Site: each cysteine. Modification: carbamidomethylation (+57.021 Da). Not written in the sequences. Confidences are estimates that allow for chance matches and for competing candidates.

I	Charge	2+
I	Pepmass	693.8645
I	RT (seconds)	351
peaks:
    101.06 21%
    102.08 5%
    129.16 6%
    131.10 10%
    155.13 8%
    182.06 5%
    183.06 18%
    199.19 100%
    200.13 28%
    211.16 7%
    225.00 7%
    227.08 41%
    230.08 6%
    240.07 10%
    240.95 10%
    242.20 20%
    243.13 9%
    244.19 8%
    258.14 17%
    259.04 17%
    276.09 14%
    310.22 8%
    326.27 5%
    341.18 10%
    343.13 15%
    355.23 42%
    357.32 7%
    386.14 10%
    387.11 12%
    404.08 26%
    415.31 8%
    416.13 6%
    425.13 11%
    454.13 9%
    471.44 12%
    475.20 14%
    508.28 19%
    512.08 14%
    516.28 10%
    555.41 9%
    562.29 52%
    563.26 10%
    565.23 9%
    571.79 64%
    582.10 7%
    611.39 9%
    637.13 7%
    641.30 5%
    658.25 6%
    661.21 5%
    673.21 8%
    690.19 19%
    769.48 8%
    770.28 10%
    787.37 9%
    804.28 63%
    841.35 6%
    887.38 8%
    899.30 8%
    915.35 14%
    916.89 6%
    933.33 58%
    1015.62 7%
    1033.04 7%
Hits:
  LLQVENQSAQEK: 99%
Formula: C58H99N17O22 | Precursor mass error: -0.4 ppm | Explained intensity: 59% | Cleavages seen: 9 of 11 | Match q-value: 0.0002
What each peak is: 129.16 y1-H2O; 199.19 a2; 227.08 b2; 258.14 y2-H2O; 259.04 y2-NH3; 276.09 y2; 355.23 b3; 386.14 y3-H2O; 387.11 y3-NH3; 404.08 y3; 454.13 b4; 475.20 y4; 562.29 y5; 563.26 y5 iso1; 565.23 b5-H2O; 571.79 y10-H2O^2; 673.21 y6-NH3; 690.19 y6; 804.28 y7; 915.35 y8-H2O; 933.33 y8

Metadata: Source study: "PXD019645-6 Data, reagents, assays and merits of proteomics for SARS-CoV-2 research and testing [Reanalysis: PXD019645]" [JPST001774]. Cleavage enzyme: trypsin. MS used: Orbitrap Fusion Lumos. Fragment tolerance: 0.5 m/z.